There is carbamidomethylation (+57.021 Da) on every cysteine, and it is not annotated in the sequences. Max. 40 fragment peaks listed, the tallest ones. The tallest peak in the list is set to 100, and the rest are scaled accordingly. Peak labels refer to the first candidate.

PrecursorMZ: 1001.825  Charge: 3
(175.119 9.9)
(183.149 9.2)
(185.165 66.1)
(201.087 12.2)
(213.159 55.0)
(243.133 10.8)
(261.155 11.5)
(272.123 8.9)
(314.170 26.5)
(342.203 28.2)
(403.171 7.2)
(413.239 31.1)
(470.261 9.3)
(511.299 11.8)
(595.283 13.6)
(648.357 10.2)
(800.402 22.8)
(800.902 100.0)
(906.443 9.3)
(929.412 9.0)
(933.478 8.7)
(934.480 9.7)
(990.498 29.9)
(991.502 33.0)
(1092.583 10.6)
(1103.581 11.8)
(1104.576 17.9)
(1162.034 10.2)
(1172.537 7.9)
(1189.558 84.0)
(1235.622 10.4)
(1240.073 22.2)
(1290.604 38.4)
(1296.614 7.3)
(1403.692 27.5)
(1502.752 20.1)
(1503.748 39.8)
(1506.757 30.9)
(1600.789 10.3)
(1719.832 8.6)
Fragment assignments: 261.16 -> y2; 511.30 -> y4; 648.36 -> y5; 906.44 -> y7; 1189.56 -> y10; 595.28 -> y10 2+; 1290.60 -> y11; 1403.69 -> y12; 1502.75 -> y13; 213.16 -> b2; 342.20 -> b3; 413.24 -> b4; 1600.79 -> b15; 1172.54 -> y10-NH3; 185.17 -> a2; 201.09 -> int EA; 243.13 -> int LE; 272.12 -> int GVD; 314.17 -> int LEA
Peptide call: VLEALGVDMIDESEVLTPADEEHHINK (confidence 0.90)
PTMs: none
Elemental formula: C129H207N33O47S
Calculated mass: 3002.4543 Da
Backbone bonds with an ion: 11 of 26
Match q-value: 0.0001
Measured neutral mass: 3002.453 Da
Order taken from the database: V1-L2, L5-E14, P18-D20, H24-I25, N26-K27

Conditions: The sample: organism: Metallosphaera javensis; material: whole cells; treatment: none (host monoculture). Enzyme used for proteolysis: trypsin. Fragmentation: HCD; instrument: Orbitrap Exploris 480.